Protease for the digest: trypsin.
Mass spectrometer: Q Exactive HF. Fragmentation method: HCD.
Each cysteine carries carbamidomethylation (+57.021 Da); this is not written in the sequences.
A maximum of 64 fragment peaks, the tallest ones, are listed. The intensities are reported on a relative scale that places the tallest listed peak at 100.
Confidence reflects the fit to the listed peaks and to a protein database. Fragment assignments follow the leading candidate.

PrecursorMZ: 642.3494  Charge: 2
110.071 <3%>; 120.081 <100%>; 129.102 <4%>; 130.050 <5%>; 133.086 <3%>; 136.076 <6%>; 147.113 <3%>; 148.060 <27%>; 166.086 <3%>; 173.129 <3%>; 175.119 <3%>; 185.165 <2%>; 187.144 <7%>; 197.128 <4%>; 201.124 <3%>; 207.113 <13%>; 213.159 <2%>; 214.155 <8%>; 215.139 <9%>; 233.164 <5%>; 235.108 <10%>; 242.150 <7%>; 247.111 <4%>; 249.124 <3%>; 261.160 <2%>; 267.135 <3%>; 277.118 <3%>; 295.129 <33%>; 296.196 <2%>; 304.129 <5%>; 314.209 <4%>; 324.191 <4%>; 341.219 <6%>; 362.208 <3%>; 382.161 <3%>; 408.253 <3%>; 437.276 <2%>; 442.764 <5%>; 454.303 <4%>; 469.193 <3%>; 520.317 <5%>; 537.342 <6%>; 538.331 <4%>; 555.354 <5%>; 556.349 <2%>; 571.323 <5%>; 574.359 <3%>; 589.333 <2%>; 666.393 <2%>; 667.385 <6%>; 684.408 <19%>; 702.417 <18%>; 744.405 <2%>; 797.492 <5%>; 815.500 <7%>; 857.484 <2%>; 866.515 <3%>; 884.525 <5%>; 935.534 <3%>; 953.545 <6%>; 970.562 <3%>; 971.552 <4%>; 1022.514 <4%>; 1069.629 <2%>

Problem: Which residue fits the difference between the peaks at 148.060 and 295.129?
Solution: The interval measures 147.069 and matches phenylalanine (F), residue mass 147.068.

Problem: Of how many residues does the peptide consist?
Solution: 11 residues in total.

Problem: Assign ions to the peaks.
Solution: 148.060 = y1, 295.129 = y2, 382.161 = y3, 469.193 = y4, 242.150 = b2, 341.219 = b3, 454.303 = b4, 555.354 = b5, 702.417 = b6, 815.500 = b7, 130.050 = y1-H2O, 277.118 = y2-H2O, 324.191 = b3-NH3, 437.276 = b4-NH3, 537.342 = b5-H2O, 684.408 = b6-H2O, 797.492 = b7-H2O, 884.525 = b8-H2O, 971.552 = b9-H2O, 214.155 = a2, 173.129 = int LS-CO, 185.165 = int IV-CO, 187.144 = int LT-CO, 197.128 = int LT-H2O, 201.124 = int LS, 207.113 = int SF-CO, 213.159 = int IV, 215.139 = int LT, 233.164 = int FL-CO, 235.108 = int SF, 249.124 = int TF, 261.160 = int FL, 296.196 = int VLT-H2O, 314.209 = int VLT, 362.208 = int LTF, 120.081 = imm(F)

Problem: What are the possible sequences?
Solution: QIVLTFLSSFE, probability 99%

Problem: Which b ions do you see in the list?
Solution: b2, b3, b4, b5, b6 and b7.